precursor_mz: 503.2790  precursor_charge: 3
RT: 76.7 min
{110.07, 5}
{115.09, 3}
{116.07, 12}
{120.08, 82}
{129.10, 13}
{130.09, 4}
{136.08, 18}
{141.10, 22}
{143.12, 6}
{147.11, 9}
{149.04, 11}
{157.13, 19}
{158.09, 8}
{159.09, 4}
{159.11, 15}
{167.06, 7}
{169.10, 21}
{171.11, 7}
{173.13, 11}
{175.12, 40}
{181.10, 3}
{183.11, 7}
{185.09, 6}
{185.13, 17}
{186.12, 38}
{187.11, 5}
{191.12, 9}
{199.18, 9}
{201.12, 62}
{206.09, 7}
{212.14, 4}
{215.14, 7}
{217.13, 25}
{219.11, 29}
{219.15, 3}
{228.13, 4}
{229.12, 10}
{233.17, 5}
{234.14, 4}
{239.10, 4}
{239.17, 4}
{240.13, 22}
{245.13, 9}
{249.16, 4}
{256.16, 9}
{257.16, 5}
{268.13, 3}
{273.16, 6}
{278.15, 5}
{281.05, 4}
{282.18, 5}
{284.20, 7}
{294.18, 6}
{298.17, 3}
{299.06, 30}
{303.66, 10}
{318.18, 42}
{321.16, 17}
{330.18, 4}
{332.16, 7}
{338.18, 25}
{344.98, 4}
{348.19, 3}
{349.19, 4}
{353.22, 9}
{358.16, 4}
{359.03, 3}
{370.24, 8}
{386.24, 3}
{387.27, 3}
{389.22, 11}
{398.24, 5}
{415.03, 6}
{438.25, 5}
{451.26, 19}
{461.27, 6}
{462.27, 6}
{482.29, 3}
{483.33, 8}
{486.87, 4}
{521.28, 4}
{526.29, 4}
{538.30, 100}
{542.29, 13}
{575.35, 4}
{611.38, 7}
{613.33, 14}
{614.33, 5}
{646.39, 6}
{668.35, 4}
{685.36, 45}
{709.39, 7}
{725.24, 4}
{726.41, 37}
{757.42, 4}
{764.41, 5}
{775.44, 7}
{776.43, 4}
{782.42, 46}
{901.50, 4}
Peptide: LAK(cam)LQDPFSLYR (leaning) or (cam)-LAKLQDPFSLYR (doubtful)
The doubt is over which residue is modified.
Precursor neutral mass: 1506.815 Da
What each peak is (best match): y_4 = 538.30, immonium F = 120.08, int. SL = 201.12, y_6 = 782.42, y_5 = 685.36, y_1 = 175.12, b_6 = 726.41, y_2 = 338.18, int. PF-CO = 217.13, a_2 = 157.13, y_3 = 451.26, immonium Y = 136.08, y_2-NH3 = 321.16, b_2 = 185.13, int. K(cam)LQD = 542.29, int. SL-CO = 173.13, b_3-NH3 = 353.22, int. PF = 245.13, y_1-NH3 = 158.09, b_3 = 370.24, b_4 = 483.33, b_5 = 611.38, int. SL-H2O = 183.11, b_6-NH3 = 709.39, int. PFS = 332.16, b_4-H2O^2 = 233.17, int. AK(cam) = 257.16, y_6-H2O = 764.41, y_4-NH3 = 521.28

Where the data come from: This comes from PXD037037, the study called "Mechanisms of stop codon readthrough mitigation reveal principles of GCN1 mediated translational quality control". The study covers Caenorhabditis elegans and Homo sapiens. Proteolysis was carried out with trypsin. Instrument and fragmentation method: Q Exactive HF, HCD.